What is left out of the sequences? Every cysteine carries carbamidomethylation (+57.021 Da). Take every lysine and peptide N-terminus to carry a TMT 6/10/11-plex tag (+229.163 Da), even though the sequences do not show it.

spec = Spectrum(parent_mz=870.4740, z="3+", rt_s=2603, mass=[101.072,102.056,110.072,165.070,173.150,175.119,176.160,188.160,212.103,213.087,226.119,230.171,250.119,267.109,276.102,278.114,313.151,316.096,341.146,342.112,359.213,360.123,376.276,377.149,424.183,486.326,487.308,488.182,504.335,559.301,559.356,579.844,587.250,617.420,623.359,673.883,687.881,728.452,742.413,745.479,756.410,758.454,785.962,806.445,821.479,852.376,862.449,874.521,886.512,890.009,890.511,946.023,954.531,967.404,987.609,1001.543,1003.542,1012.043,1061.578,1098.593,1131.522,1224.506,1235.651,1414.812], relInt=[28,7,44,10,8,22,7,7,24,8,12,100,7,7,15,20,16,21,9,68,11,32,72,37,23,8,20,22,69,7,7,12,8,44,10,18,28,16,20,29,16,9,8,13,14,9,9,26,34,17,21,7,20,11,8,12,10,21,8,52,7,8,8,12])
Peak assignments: y1 +R 175.119, y5 559.356, y7 +AQ 758.454, y8 +Q 886.512, y9 +D 1001.543, y10 +P 1098.593, y11 +H 1235.651, b1 +E 359.213, b6^2 579.844, b7^2 +S 623.359, b8^2 +E 687.881, b9^2 +H 756.410, b11^2 +PD 862.449, int. PDQ 341.146, imm. Q 101.072, imm. E 102.056, imm. H 110.072, cleaved tag 230.171
Putative peptide: EAEKLESEHPDQAQAILSR
Estimated confidence: almost certain, 99%
Chemical formula: C106[13C]8H187N29[15N]2O38
Theoretical neutral mass: 2608.3862 Da
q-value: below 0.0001
Protein match: Spectrin beta chain, non-erythrocytic 1 (Sptbn1, Q62261)
Location: 1018-1036
Species: Mus musculus

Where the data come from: Organism(s): Mus musculus. The protease used was trypsin. Spectrometer: Q Exactive HF.